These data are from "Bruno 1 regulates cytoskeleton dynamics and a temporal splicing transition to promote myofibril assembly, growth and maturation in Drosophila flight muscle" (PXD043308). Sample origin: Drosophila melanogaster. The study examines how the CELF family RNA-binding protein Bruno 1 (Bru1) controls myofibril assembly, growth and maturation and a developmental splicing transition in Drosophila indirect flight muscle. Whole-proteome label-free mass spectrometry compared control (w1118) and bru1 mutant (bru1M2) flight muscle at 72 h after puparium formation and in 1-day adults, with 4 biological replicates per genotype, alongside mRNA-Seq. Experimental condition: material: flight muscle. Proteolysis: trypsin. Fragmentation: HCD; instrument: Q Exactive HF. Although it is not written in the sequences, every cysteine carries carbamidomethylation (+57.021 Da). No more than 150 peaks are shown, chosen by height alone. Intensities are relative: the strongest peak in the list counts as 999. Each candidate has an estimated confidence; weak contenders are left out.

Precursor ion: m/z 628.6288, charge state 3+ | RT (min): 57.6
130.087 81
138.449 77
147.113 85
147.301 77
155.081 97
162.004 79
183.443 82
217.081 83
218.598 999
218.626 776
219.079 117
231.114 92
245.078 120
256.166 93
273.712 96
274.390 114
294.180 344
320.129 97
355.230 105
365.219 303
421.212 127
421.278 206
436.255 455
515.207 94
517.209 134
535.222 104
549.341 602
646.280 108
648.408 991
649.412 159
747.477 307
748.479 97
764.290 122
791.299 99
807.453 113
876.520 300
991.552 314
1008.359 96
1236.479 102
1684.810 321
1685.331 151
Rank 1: M[+15.9949]ATSGANDEDEVVIAAFK
Certainty: very strong, 99%
Molecular formula: C79H126N20O31S
Calculated monoisotopic mass: 1882.8619 Da
Matched intensity: 58%
Assigned peaks: y(1)-NH3 130.087, y(1) 147.113, b(2)-CH4SO 155.081, int(DE-CO) 217.081, b(2) 219.079, int(DE) 245.078, int(IAA) 256.166, y(2) 294.180, b(3) 320.129, y(3) 365.219, y(4) 436.255, b(6)-H2O 517.209, b(6) 535.222, y(5) 549.341, y(6) 648.408, y(6) M+1 649.412, y(7) 747.477, y(7) M+1 748.479, b(8) 764.290, y(8) 876.520, y(9) 991.552, b(10) 1008.359, b(12) 1236.479